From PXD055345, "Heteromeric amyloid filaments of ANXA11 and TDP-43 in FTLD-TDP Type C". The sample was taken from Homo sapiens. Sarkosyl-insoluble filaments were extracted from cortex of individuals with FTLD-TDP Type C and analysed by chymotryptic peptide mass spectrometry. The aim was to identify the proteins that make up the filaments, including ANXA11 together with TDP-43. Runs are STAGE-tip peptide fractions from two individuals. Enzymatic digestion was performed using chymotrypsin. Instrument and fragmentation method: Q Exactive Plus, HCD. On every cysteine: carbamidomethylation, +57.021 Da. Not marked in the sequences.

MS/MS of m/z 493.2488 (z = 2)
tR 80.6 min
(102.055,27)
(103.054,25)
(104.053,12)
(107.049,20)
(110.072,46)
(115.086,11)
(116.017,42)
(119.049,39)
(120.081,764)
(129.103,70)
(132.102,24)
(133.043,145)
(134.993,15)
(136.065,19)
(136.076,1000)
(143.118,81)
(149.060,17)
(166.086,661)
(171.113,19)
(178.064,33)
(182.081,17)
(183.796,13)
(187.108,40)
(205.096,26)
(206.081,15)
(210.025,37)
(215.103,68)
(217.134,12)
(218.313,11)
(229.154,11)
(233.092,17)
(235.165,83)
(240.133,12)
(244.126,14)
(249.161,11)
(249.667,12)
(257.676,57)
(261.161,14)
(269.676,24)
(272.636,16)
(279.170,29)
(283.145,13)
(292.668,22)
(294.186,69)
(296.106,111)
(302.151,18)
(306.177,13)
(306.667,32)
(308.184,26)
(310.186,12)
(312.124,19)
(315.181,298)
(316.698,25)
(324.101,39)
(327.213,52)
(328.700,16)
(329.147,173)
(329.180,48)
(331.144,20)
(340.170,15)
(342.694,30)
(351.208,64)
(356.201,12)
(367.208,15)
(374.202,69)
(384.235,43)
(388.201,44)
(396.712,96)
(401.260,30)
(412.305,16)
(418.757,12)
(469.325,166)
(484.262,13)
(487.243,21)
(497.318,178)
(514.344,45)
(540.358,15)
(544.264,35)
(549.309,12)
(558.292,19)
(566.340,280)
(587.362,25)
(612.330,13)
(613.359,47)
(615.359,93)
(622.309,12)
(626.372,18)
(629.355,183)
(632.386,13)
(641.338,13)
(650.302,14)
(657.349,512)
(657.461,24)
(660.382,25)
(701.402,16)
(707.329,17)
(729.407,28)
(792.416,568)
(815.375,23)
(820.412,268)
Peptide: GLRGICYF (99%)
Elemental formula: C45H68N12O11S
Theoretical neutral mass: 984.4851 Da
Error: -2.1 ppm
Bonds covered: 6 of 7
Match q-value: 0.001
Protein's organism: Homo sapiens
Peak labels: F immonium at 120.081; C(cam) immonium at 133.043; Y immonium at 136.076; a2 at 143.118; y1 at 166.086; b2 at 171.113; b5 2+ at 249.161; int CY-CO at 296.106; b3-NH3 at 310.186; int CY at 324.101; b3 at 327.213; y2 at 329.147; b6 2+ at 329.180; int GIC at 331.144; b4-NH3 at 367.208; b4 at 384.235; a5 at 469.325; int RGIC at 487.243; b5 at 497.318; a6 at 629.355; b6 at 657.349; a7 at 792.416; b7 at 820.412